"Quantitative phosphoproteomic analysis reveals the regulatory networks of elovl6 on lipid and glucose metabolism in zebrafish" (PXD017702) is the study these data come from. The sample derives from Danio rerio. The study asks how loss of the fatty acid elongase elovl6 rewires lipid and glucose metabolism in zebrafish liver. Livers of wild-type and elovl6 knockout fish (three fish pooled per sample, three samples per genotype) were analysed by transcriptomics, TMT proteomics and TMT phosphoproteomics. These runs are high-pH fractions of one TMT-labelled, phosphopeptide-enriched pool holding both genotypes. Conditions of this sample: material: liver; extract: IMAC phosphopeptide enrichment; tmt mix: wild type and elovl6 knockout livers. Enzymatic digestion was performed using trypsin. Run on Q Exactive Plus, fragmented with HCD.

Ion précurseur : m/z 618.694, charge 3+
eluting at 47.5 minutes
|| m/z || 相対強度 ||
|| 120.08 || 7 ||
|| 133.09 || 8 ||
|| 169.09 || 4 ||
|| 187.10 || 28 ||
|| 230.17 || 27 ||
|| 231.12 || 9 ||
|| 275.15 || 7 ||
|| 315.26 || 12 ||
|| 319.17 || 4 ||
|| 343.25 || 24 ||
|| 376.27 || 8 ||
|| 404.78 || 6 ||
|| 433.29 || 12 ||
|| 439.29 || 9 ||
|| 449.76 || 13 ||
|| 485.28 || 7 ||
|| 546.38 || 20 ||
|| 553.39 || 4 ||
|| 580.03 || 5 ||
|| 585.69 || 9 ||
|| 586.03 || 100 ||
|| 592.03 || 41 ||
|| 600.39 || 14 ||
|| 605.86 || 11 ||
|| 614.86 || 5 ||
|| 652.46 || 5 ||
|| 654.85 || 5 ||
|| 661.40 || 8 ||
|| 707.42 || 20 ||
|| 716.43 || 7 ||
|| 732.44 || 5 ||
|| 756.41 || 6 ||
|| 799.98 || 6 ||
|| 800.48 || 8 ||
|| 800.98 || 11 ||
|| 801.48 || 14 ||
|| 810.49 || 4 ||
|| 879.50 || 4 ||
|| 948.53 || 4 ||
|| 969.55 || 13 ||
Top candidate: [TMT6plex]-IPLVRS[Phospho]FADIGK[TMT6plex] (0.60) or [TMT6plex]-IPIVRS[Phospho]FADIGK[TMT6plex] (0.40)
Leucine and isoleucine cannot be told apart here.
Observed mass: 1853.060 Da
Annotation, assuming the first: {"376.27": "y1", "433.29": "y2", "546.38": "y3", "661.40": "y4", "732.44": "y5", "879.50": "y6", "756.41": "y11²⁺", "343.25": "b1", "553.39": "b3", "652.46": "b4", "404.78": "b5²⁺", "654.85": "b9²⁺", "948.53": "y7-H3PO4", "707.42": "y11-H3PO4²⁺", "439.29": "b6-H3PO4²⁺", "605.86": "b9-H3PO4²⁺", "315.26": "a1", "586.03": "parent-H3PO4³⁺", "120.08": "imm. F", "230.17": "cleaved tag"}